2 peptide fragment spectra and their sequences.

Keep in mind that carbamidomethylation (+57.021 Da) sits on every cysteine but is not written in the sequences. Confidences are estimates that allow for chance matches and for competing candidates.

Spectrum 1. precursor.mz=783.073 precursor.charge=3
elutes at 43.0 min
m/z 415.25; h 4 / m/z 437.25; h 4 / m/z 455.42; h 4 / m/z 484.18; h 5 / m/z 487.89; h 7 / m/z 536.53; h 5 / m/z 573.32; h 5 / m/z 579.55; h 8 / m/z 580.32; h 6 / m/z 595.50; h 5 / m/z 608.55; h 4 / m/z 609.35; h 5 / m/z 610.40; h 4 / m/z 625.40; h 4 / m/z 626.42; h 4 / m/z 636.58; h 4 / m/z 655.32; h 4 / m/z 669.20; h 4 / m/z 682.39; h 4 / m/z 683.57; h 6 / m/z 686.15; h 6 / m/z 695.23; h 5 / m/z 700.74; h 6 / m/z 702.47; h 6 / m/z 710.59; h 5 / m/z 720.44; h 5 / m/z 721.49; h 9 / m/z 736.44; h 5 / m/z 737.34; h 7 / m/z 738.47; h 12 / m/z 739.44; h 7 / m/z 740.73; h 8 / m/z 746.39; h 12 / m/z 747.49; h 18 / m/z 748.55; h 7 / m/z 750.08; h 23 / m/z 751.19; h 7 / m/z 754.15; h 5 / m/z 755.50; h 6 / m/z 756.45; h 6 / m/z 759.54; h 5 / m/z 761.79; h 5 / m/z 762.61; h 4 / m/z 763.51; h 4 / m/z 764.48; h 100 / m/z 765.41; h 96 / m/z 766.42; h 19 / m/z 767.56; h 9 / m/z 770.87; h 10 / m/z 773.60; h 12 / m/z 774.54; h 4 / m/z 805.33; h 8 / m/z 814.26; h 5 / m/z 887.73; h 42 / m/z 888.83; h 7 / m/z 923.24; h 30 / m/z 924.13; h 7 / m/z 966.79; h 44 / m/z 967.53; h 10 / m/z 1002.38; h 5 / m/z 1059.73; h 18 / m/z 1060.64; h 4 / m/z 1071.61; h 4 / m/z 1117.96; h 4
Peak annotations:
y(9): 1071.61
y(13)++: 721.49
y(14)++ +G: 750.08
y(16)++ +FQ: 887.73
y(17)++ +A: 923.24
y(18)++ +S: 966.79
y(20)++ +N[Deamidated]A: 1059.73
b(4): 415.25
b(6) +SA: 573.32
b(7) +F: 720.44
b(15)++: 755.50
b(5)-H2O: 484.18
b(15)-H2O++: 746.39
y(15)-H2O++ or y(15)-NH3++: 805.33
Candidates, best first:
* LDN[Deamidated]ASAFQGAVISPHYDSLLVK selected as M+1 [85%]
Explained intensity: 30%

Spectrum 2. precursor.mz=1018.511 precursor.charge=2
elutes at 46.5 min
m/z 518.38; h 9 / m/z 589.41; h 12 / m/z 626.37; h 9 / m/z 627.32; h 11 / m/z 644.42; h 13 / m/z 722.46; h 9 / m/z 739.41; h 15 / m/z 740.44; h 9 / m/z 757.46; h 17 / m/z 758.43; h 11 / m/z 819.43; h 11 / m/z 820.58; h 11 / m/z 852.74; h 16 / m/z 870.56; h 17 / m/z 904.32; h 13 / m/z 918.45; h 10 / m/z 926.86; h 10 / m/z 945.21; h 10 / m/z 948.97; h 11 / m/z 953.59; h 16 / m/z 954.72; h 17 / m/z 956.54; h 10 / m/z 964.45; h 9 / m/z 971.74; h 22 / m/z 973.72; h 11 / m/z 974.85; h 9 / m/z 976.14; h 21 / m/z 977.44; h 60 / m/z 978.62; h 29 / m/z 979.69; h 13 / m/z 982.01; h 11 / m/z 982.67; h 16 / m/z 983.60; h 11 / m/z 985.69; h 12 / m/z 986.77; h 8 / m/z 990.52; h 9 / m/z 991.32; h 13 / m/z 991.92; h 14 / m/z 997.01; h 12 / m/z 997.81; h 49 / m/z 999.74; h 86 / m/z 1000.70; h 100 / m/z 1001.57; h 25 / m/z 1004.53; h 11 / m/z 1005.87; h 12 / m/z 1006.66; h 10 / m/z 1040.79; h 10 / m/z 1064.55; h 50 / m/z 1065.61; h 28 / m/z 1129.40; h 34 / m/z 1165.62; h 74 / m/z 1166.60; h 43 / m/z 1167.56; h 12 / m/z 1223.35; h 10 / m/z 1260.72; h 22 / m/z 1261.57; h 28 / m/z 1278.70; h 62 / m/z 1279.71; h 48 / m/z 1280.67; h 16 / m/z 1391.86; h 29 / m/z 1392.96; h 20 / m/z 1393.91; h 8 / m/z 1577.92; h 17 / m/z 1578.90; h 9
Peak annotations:
y(4): 518.38
y(5) +A: 589.41
y(7) +TE: 819.43
y(9) +GT: 977.44
y(10) +S: 1064.55
y(11) +T: 1165.62
y(12) +L: 1278.70
y(13) +L: 1391.86
y(14) +W: 1577.92
y(16)++ +TQ: 904.32
b(5): 644.42
b(6) +L: 757.46
b(7) +L: 870.56
y(12)-H2O: 1260.72
b(5)-H2O: 626.37
b(5)-NH3: 627.32
b(6)-H2O: 739.41
b(8)-H2O: 953.59
y(9) isotope: 978.62
y(10) isotope: 1065.61
y(11) isotope: 1166.60
y(12) isotope: 1279.71
y(13) isotope: 1392.96
y(14) isotope: 1578.90
Candidates, best first:
* IN[Deamidated]TQWLLTSGTTEANAWK selected as M+1 [90%]
Explained intensity: 46%

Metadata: Source organism: Homo sapiens. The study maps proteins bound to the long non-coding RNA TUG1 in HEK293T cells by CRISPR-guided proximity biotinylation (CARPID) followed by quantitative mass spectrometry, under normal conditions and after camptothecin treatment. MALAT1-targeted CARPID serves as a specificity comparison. Conditions of this sample: strain: HEK293T; material: cells; method: CARPID proximity labelling, LC-MS/MS. The proteins were cleaved with trypsin. The fragments were produced by CID. MS2 resolution: low (0.5 m/z tolerance).